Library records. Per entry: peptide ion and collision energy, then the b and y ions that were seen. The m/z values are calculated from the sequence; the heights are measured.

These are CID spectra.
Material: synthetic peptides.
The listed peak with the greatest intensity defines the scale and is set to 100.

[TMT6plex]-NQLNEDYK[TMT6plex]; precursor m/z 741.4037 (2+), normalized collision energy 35
BEGIN PEAKS
(344.21,7) b1+;
(376.28,8) y1+;
(472.27,15) b2+;
(539.34,100) y2+;
(585.36,13) b3+;
(654.37,12) y3+;
(699.40,9) b4+;
(783.41,6) y4+;
(828.44,9) b5+;
(897.45,15) y5+;
(943.47,82) b6+;
(1010.54,11) y6+;
(1106.53,6) b7+;
(1138.59,7) y7+
END PEAKS

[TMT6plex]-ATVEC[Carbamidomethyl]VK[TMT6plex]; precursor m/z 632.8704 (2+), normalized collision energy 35
BEGIN PEAKS
(301.21,36) b1+;
(376.28,100) y1+;
(382.71,1) y4++;
(402.26,41) b2+;
(432.25,2) y5++;
(475.34,30) y2+;
(482.77,3) y6++;
(501.32,71) b3+;
(635.37,3) y3+;
(764.42,89) y4+;
(790.40,39) b5+;
(863.49,46) y5+;
(889.47,37) b6+;
(964.53,73) y6+
END PEAKS

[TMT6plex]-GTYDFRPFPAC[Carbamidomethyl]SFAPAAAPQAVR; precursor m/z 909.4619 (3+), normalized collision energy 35
BEGIN PEAKS
(388.24,1) b2+;
(440.75,1) y9++;
(473.28,1) y4+;
(485.25,2) b6++;
(549.81,1) y11++;
(551.30,3) b3+;
(570.34,4) y5+;
(593.32,1) y12++;
(607.31,1) b8++;
(641.37,4) y6+;
(666.33,62) b4+;
(691.36,2) b10++;
(712.41,4) y7+;
(757.38,3) y15++;
(771.37,2) b11++;
(783.45,3) y8+;
(813.40,2) b5+;
(814.89,5) b12++;
(830.92,3) y16++;
(879.44,2) y17++;
(880.50,27) y9+;
(888.42,44) b13++;
(923.94,13) b14++;
(951.54,5) y10+;
(957.49,3) y18++;
(969.50,3) b6+;
(972.47,2) b15++;
(1007.99,3) b16++;
(1031.03,100) y19++;
(1043.51,8) b17++;
(1079.02,10) b18++;
(1088.54,1) y20++;
(1098.61,4) y11+;
(1127.55,1) b19++;
(1170.07,2) y21++;
(1185.64,4) y12+;
(1191.58,3) b20++;
(1213.62,2) b8+;
(1220.60,2) y22++;
(1227.10,2) b21++;
(1276.63,8) b22++;
(1345.67,1) y13+;
(1513.76,2) y15+;
(1660.83,2) y16+;
(1757.88,3) y17+;
(1846.88,1) b14+
END PEAKS

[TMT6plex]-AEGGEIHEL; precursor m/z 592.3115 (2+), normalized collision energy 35
BEGIN PEAKS
(398.20,11) y3+;
(430.25,2) b2+;
(462.24,45) b7++;
(511.29,8) y4+;
(526.76,100) b8++;
(544.29,2) b4+;
(673.34,23) b5+;
(754.37,1) y7+;
(786.42,43) b6+;
(923.48,5) b7+
END PEAKS

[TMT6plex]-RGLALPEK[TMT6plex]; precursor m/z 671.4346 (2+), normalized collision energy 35
BEGIN PEAKS
(358.23,1) y4++;
(376.28,71) y1+;
(386.27,33) b1+;
(419.28,2) b6++;
(443.29,3) b2+;
(483.80,6) b7++;
(505.32,5) y2+;
(556.38,9) b3+;
(602.37,100) y3+;
(627.41,21) b4+;
(715.46,19) y4+;
(740.50,50) b5+;
(786.49,13) y5+;
(837.55,3) b6+;
(899.58,7) y6+;
(956.60,65) y7+;
(966.59,59) b7+
END PEAKS

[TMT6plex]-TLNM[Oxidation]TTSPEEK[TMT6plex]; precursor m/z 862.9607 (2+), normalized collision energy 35
BEGIN PEAKS
(376.28,25) y1+;
(505.32,25) y2+;
(731.41,100) y4+;
(818.45,50) y5+;
(919.49,25) y6+;
(994.51,50) b7+
END PEAKS

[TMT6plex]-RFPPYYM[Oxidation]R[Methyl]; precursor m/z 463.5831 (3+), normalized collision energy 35
BEGIN PEAKS
(189.13,42) y1+;
(193.64,100) b1++;
(250.12,5) y3++;
(267.17,100) b2++;
(315.70,20) b3++;
(331.65,4) y4++;
(336.17,9) y2+;
(364.23,23) b4++;
(380.18,13) y5++;
(386.27,46) b1+;
(428.70,95) y6++;
(445.76,80) b5++;
(499.23,57) y3+;
(502.24,5) y7++;
(527.29,85) b6++;
(533.34,29) b2+;
(600.81,83) b7++;
(630.39,12) b3+;
(662.30,39) y4+;
(759.35,51) y5+;
(856.40,44) y6+;
(1003.47,4) y7+;
(1053.57,4) b6+
END PEAKS

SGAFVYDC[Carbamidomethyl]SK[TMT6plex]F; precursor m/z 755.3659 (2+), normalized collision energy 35
BEGIN PEAKS
(363.17,10) b4+;
(443.22,2) y5++;
(462.23,23) b5+;
(523.34,14) y2+;
(524.75,5) y6++;
(574.29,7) y7++;
(610.38,19) y3+;
(625.30,16) b6+;
(647.82,14) y8++;
(672.83,52) b10++;
(683.34,7) y9++;
(711.85,11) y10++;
(740.33,25) b7+;
(770.41,19) y4+;
(885.43,49) y5+;
(900.36,9) b8+;
(987.39,5) b9+;
(1048.50,100) y6+;
(1147.57,18) y7+
END PEAKS

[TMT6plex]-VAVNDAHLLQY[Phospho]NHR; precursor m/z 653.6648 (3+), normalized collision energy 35
BEGIN PEAKS
(312.18,4) y2+;
(329.24,4) b1+;
(399.16,3) y5++;
(400.28,5) b2+;
(426.22,5) y3+;
(455.70,4) y6++;
(468.76,97) b7++;
(499.34,6) b3+;
(512.24,10) y7++;
(525.30,75) b8++;
(580.77,23) y8++;
(581.84,33) b9++;
(613.39,10) b4+;
(616.29,66) y9++;
(645.87,11) b10++;
(669.25,17) y4+;
(673.80,1) y10++;
(728.41,100) b5+;
(730.83,7) y11++;
(767.39,7) b11++;
(780.36,27) y12++;
(797.31,22) y5+;
(799.45,75) b6+;
(815.88,4) y13++;
(824.41,10) b12++;
(892.94,13) b13++;
(910.39,72) y6+;
(936.51,7) b7+;
(1023.48,31) y7+;
(1049.59,2) b8+;
(1160.54,2) y8+;
(1162.68,2) b9+
END PEAKS

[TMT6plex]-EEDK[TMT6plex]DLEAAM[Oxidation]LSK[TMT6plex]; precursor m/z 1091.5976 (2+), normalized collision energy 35
BEGIN PEAKS
(359.21,6) b1+;
(376.28,17) y1+;
(463.31,23) y2+;
(488.26,10) b2+;
(576.39,18) y3+;
(594.83,2) b6++;
(603.28,64) b3+;
(659.35,33) b7++;
(694.87,1) b8++;
(723.43,8) y4+;
(730.39,26) b9++;
(790.46,85) y10++;
(794.46,9) y5+;
(803.91,9) b10++;
(847.97,13) y11++;
(860.45,3) b11++;
(865.50,28) y6+;
(903.96,11) b12++;
(912.49,27) y12++;
(960.54,17) b4+;
(994.54,13) y7+;
(1075.57,100) b5+;
(1107.63,44) y8+;
(1188.65,18) b6+;
(1222.66,8) y9+;
(1317.69,54) b7+;
(1388.73,24) b8+;
(1459.77,30) b9+;
(1579.91,31) y10+;
(1606.80,7) b10+;
(1694.94,3) y11+;
(1719.89,6) b11+;
(1806.92,6) b12+;
(1823.98,2) y12+
END PEAKS

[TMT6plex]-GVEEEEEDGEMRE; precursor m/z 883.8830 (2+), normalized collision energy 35
BEGIN PEAKS
(287.19,4) b1+;
(386.26,6) b2+;
(435.20,30) y3+;
(515.30,13) b3+;
(562.21,1) y9++;
(564.24,3) y4+;
(621.27,87) y5+;
(626.74,1) y10++;
(644.35,14) b4+;
(691.26,2) y11++;
(736.29,22) y6+;
(773.39,19) b5+;
(810.36,49) b12++;
(865.34,47) y7+;
(902.43,15) b6+;
(994.38,11) y8+;
(1031.47,15) b7+;
(1123.42,9) y9+;
(1146.50,100) b8+;
(1203.52,4) b9+;
(1252.46,10) y10+;
(1332.56,32) b10+;
(1381.51,6) y11+;
(1463.60,3) b11+;
(1480.57,3) y12+
END PEAKS

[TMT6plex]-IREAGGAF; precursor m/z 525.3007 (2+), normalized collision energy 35
BEGIN PEAKS
(166.09,22) y1+;
(237.12,12) y2+;
(294.14,2) y3+;
(343.25,11) b1+;
(350.22,10) b4++;
(351.17,1) y4+;
(378.73,11) b5++;
(407.24,43) b6++;
(422.20,4) y5+;
(442.76,100) b7++;
(499.36,8) b2+;
(628.40,7) b3+;
(699.44,3) b4+;
(707.35,18) y7+;
(756.46,5) b5+;
(813.48,19) b6+;
(884.52,35) b7+
END PEAKS

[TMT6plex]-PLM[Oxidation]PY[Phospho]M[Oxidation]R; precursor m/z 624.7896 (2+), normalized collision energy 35
BEGIN PEAKS
(175.12,2) y1+;
(322.15,2) y2+;
(405.14,2) y5++;
(440.31,72) b2+;
(565.18,9) y3+;
(587.34,100) b3+;
(662.24,79) y4+;
(684.40,1) b4+;
(809.27,26) y5+;
(922.36,5) y6+;
(927.42,7) b5+;
(1074.46,11) b6+
END PEAKS

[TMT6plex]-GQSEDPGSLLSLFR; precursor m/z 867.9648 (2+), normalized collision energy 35
BEGIN PEAKS
(415.25,2) b2+;
(502.28,2) b3+;
(522.30,1) y4+;
(631.32,5) b4+;
(746.35,95) b5+;
(748.47,1) y6+;
(987.46,2) b8+;
(989.58,100) y9+;
(1100.54,2) b9+;
(1104.60,3) y10+;
(1213.63,2) b10+;
(1320.68,2) y12+;
(1560.81,2) b13+
END PEAKS